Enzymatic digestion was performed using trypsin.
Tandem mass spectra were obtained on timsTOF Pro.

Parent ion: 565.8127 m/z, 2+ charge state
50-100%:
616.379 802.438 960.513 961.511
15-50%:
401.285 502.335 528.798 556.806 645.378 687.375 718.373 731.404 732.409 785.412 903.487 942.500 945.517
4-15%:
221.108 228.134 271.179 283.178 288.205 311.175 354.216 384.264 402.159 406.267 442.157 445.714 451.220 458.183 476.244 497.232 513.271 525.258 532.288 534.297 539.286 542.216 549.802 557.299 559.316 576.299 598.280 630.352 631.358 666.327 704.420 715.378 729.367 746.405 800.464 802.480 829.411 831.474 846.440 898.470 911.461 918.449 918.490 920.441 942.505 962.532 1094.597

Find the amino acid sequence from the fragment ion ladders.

Precursor m/z 565.8127 at 2+ works out to 1129.611 Da neutral mass.

Reading from the C-terminal end, the y series starts at water plus a proton (19.018):
y2 288.205: +269.187 = a gap consistent with L/I + R
y3 401.285: +113.080 = L/I
y4 502.335: +101.050 = T
y5 616.379: +114.044 = N
y6 731.404: +115.025 = D
y7 802.438: +71.034 = A
y8 903.487: +101.049 = T
y9 960.513: +57.026 = G
Delta mass, final y ion to intact peptide (MH+): 170.11 = a gap consistent with A + V, or G + L/I

That gives (170.11 Da)GTADNTL(269.187 Da); these steps do not settle the rest. L is written for L/I.

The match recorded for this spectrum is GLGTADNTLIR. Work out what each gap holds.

The gap of 170.11 is GL, calculated 170.106.
The gap of 269.187 is IR, calculated 269.185.
The whole peptide comes to 1129.609 Da, against 1129.611 measured.

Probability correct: 0.99
Peaks accounted for:
228.13	b3
271.18	y2-NH3
288.21	y2
311.18	b4-H2O
384.26	y3-NH3
401.29	y3
402.16	int TADN
497.23	b6-H2O
502.34	y4
556.81	precursor-H2O²⁺
557.30	precursor-NH3²⁺
616.38	y5
731.40	y6
785.41	y7-NH3
802.44	y7
903.49	y8
942.50	y9-H2O
960.51	y9
961.51	y9 13C